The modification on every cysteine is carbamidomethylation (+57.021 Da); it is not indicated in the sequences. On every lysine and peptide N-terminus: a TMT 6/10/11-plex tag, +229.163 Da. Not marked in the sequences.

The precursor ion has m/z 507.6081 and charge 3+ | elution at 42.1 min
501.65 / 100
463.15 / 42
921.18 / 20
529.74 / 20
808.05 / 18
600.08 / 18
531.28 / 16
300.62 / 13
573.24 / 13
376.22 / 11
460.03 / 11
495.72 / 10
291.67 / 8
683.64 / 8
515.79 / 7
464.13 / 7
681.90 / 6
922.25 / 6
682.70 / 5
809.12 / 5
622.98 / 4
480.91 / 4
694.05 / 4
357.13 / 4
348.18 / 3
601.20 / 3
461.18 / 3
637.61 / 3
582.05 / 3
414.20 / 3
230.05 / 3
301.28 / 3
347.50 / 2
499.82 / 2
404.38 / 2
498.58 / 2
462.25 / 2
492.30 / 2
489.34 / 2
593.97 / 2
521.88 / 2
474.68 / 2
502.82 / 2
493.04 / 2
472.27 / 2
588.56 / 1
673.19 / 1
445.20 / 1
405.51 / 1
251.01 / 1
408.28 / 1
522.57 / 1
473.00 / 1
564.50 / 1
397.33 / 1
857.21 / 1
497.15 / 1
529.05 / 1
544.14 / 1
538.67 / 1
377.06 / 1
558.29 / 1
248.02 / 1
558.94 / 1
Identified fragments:
* 300.62 = y3^2
* 347.50 = b4^2
* 357.13 = y4^2
* 376.22 = y1
* 377.06 = y1+i
* 414.20 = y5^2
* 460.03 = b2
* 463.15 = y2
* 464.13 = y2+i
* 501.65 = p-H2O^3
* 529.74 = b7^2
* 531.28 = y7^2
* 573.24 = b8^2
* 582.05 = y3-H2O
* 600.08 = y3
* 601.20 = y3+i
* 622.98 = b3
* 694.05 = b4
* 808.05 = b5
* 809.12 = b5+i
* 921.18 = b6
* 922.25 = b6+i
Suggested sequence: DDYANLHSK
Reliability: 99%
PTMs: only the fixed ones
Chemical formula: C61[13C]8H107N15[15N]2O21
Calculated monoisotopic mass: 1519.8037 Da
Precursor error: -0.8 ppm
Bond coverage: 7 of 8
Protein match: Geranylgeranyl pyrophosphate synthase (Ggps1, Q9WTN0)
Location: 188-196
Precursor neutral mass: 1519.802 Da
Stretches of unproven order: D1-D2

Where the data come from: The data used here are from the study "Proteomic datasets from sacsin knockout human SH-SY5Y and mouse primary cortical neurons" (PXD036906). Biological source: Mus musculus. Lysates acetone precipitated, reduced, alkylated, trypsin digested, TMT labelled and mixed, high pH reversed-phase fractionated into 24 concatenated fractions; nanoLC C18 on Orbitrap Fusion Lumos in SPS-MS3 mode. Proteolysis: trypsin. The fragments were produced by CID. Fragments were measured at unit resolution, so match them within 0.5 m/z.